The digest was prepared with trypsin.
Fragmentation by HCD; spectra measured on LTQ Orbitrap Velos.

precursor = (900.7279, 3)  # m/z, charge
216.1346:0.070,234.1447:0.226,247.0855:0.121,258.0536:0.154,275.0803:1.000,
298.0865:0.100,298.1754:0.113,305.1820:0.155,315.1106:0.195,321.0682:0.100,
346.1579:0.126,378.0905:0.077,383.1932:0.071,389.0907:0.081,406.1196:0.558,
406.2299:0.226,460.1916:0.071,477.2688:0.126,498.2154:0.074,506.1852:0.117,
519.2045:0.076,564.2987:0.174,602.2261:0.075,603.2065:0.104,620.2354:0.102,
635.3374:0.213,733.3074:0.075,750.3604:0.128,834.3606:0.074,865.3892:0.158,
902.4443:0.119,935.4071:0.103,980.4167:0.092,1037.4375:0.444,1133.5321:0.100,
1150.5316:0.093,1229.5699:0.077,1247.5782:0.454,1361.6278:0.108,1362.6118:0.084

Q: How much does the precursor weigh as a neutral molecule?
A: Evaluating 3 × (m/z − 1.00728) gives 2699.162 Da.

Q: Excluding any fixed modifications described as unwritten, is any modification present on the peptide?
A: Reportable modification: yes; carbamidomethylation on C2, carbamidomethylation on C8 and carbamidomethylation on C9.

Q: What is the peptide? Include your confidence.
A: NC[Carbamidomethyl]MLTTLC[Carbamidomethyl]C[Carbamidomethyl]GKNPLGDDDASATASK (99%)

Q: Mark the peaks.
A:
234.1447: y2
305.1820: y3
406.2299: y4
477.2688: y5
564.2987: y6
635.3374: y7
750.3604: y8
865.3892: y9
980.4167: y10
1037.4375: y11
1150.5316: y12
1247.5782: y13
1361.6278: y14
275.0803: b2
406.1196: b3
519.2045: b4
216.1346: y2-H2O
1229.5699: y13-H2O
258.0536: b2-NH3
389.0907: b3-NH3
247.0855: a2
321.0682: internal C[Carbamidomethyl]C[Carbamidomethyl]
378.0905: internal C[Carbamidomethyl]C[Carbamidomethyl]G
383.1932: internal PLGD
506.1852: internal C[Carbamidomethyl]C[Carbamidomethyl]GK

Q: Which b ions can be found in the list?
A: b2, b3 and b4.

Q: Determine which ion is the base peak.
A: The ion b2 accounts for m/z 275.0803: the first 2 residues (NC), charge 1+.

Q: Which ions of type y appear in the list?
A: y2, y3, y4, y5, y6, y7, y8, y9, y10, y11, y12, y13 and y14.